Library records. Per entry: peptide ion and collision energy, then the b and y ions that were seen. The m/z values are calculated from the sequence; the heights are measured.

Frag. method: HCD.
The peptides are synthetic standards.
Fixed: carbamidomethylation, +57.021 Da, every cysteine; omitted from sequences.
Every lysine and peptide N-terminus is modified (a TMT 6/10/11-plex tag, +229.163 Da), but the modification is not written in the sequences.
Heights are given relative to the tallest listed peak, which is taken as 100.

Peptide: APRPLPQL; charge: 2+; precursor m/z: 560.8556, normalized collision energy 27
132.102	3 y1+;
260.160	2 y2+;
301.207	69 b1+;
357.213	100 y3+;
382.753	24 b5++;
431.279	12 b6++;
495.308	74 b7++;
554.361	22 b3+;
567.350	15 y5+;
764.498	13 b5+;
820.504	39 y7+

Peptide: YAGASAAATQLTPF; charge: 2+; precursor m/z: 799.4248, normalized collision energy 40
166.086	4 y1+;
263.139	100 y2+;
364.187	7 y3+;
393.234	17 b1+;
464.271	14 b2+;
521.292	14 b3+;
592.329	26 b4+;
679.361	45 b5+;
750.398	70 b6+;
821.435	65 b7+;
892.473	38 b8+;
993.520	15 b9+;
1121.579	11 b10+;
1234.663	3 b11+

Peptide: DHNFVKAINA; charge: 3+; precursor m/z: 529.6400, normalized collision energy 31
204.098	16 y2+;
241.632	10 b2++;
298.653	100 b3++;
345.197	7 b1+;
372.187	95 b4++;
421.722	13 b5++;
482.256	37 b2+;
596.299	23 b3+;
600.351	41 b6++;
621.861	9 y9++;
635.869	52 b7++;
692.411	22 b8++;
743.367	10 b4+;
745.477	44 y5+;
844.545	25 y6+;
991.614	7 y7+

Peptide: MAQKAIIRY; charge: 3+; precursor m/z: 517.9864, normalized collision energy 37
182.081	12 y1+;
338.182	6 y2+;
361.211	17 b1+;
432.248	12 b2+;
451.266	5 y3+;
459.286	52 b4++;
494.804	97 b5++;
496.826	5 y6++;
551.346	100 b6++;
560.306	5 b3+;
560.856	9 y7++;
564.350	5 y4+;
596.374	28 y8++;
607.888	51 b7++;
635.388	8 y5+

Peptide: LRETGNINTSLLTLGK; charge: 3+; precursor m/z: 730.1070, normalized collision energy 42
250.181	2 b2++;
314.703	2 b3++;
343.254	13 b1+;
365.226	1 b4++;
376.276	29 y1+;
393.737	2 b5++;
433.297	100 y2+;
450.759	36 b6++;
499.355	2 b2+;
507.301	15 b7++;
546.381	45 y3+;
564.322	65 b8++;
614.846	26 b9++;
647.429	52 y4+;
658.362	24 b10++;
714.904	5 b11++;
760.513	20 y5+;
771.446	1 b12++;
786.467	2 b5+;
873.597	4 y6+;
900.510	14 b6+;
960.629	3 y7+;
1013.594	3 b7+;
1127.637	5 b8+;
1315.717	2 b10+

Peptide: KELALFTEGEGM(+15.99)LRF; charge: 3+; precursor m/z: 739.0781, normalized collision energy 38
166.086	4 y1+;
294.218	8 b1++;
322.187	4 y2+;
358.739	65 b2++;
415.281	60 b3++;
435.271	8 y3+;
450.800	100 b4++;
507.342	71 b5++;
580.876	30 b6++;
587.428	6 b1+;
631.400	16 b7++;
639.328	4 y5+;
695.921	14 b8++;
716.471	8 b2+;
724.432	12 b9++;
768.371	1 y6+;
788.953	8 b10++;
817.464	9 b11++;
825.392	4 y7+;
829.555	8 b3+;
900.592	12 b4+;
954.435	2 y8+;
1013.676	7 b5+;
1055.483	3 y9+;
1160.744	2 b6+

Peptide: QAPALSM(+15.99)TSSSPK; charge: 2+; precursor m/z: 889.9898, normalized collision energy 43
358.229	100 b1+;
376.276	16 y1+;
429.266	59 b2+;
473.328	80 y2+;
526.319	6 b3+;
560.361	13 y3+;
597.356	25 b4+;
647.393	11 y4+;
710.440	11 b5+;
734.425	21 y5+;
797.472	7 b6+;
835.472	7 y6+

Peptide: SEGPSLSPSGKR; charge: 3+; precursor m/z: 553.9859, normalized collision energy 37
175.119	67 y1+;
317.202	17 b1+;
387.245	33 y5++;
430.761	17 y6++;
446.245	50 b2+;
503.266	67 b3+;
579.346	17 y9++;
607.856	100 y10++;
672.378	50 y11++;
687.351	100 b5+;
773.483	50 y5+;
800.435	33 b6+;
860.515	33 y6+;
887.467	33 b7+

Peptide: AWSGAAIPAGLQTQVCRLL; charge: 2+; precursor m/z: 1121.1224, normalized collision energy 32
301.207	43 b1+;
401.287	2 y3+;
487.287	28 b2+;
561.318	5 y4+;
574.319	19 b3+;
631.340	12 b4+;
660.386	3 y5+;
678.377	3 y12++;
702.377	30 b5+;
773.414	74 b6+;
788.445	4 y6+;
886.498	100 b7+;
889.492	4 y7+;
971.022	1 y18++;
999.033	8 b17++;
1017.551	5 y8+;
1054.588	4 b9+;
1055.575	9 b18++;
1111.610	2 b10+;
1130.635	1 y9+;
1187.656	5 y10+;
1224.694	3 b11+;
1258.694	2 y11+;
1352.752	1 b12+;
1355.746	60 y12+;
1468.830	6 y13+;
1539.868	4 y14+;
1610.905	1 y15+;
1667.926	2 y16+;
1754.958	2 y17+

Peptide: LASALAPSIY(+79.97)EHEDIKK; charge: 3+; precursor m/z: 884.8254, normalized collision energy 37
343.254	50 b1+;
367.270	4 y2++;
376.276	53 y1+;
414.291	44 b2+;
423.812	49 y3++;
481.326	14 y4++;
501.323	33 b3+;
545.847	12 y5++;
572.361	68 b4+;
614.377	38 y6++;
678.898	14 y7++;
685.445	82 b5+;
733.534	18 y2+;
756.482	100 b6+;
781.895	3 b12++;
800.413	8 y8++;
846.618	20 y3+;
856.955	7 y9++;
903.929	7 b14++;
940.567	13 b8+;
948.997	40 y11++;
961.645	21 y4+;
984.516	12 y12++;
1041.058	6 y13++;
1053.651	6 b9+;
1076.576	4 y14++;
1090.687	17 y5+;
1227.746	8 y6+;
1356.789	4 y7+;
1425.723	5 b11+;
1896.987	4 y11+

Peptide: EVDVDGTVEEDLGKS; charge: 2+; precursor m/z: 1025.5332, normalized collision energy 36
359.213	55 b1+;
458.281	25 b2+;
463.308	14 y2+;
520.329	33 y3+;
573.308	100 b3+;
633.413	55 y4+;
672.377	18 b4+;
748.440	15 y5+;
787.404	73 b5+;
844.425	8 b6+;
877.483	13 y6+;
945.473	13 b7+;
973.012	15 b14++;
1006.525	13 y7+;
1044.541	8 b8+;
1105.594	7 y8+;
1173.584	8 b9+;
1206.641	3 y9+;
1263.663	25 y10+;
1302.626	5 b10+;
1378.690	7 y11+;
1417.653	11 b11+;
1477.758	6 y12+;
1530.737	2 b12+;
1592.785	2 y13+;
1691.854	2 y14+

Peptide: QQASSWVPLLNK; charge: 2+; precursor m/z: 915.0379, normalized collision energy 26
358.229	16 b1+;
376.276	22 y1+;
486.287	15 b2+;
490.319	18 y2+;
557.324	15 b3+;
603.403	10 y3+;
644.357	11 b4+;
716.487	2 y4+;
731.389	11 b5+;
813.540	100 y5+;
912.608	18 y6+;
917.468	24 b6+;
1016.536	88 b7+;
1098.687	10 y7+;
1185.719	9 y8+;
1226.673	7 b9+;
1272.751	13 y9+;
1339.757	10 b10+;
1343.788	10 y10+;
1453.800	7 b11+;
1471.847	12 y11+

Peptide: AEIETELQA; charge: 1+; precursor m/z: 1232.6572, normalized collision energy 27
218.114	1 y2+;
301.207	7 b1+;
430.250	24 b2+;
543.334	29 b3+;
672.377	51 b4+;
773.424	31 b5+;
902.467	93 b6+;
1015.551	92 b7+;
1143.609	100 b8+

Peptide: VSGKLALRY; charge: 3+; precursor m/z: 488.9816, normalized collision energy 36
182.081	11 y1+;
329.239	14 b1+;
338.182	3 y2+;
415.779	42 b4++;
451.266	3 y3+;
472.321	52 b5++;
473.292	4 b3+;
507.839	100 b6++;
522.303	5 y4+;
525.337	8 y7++;
564.381	46 b7++;
568.853	39 y8++;
635.388	4 y5+;
1049.667	1 y7+;
1136.699	5 y8+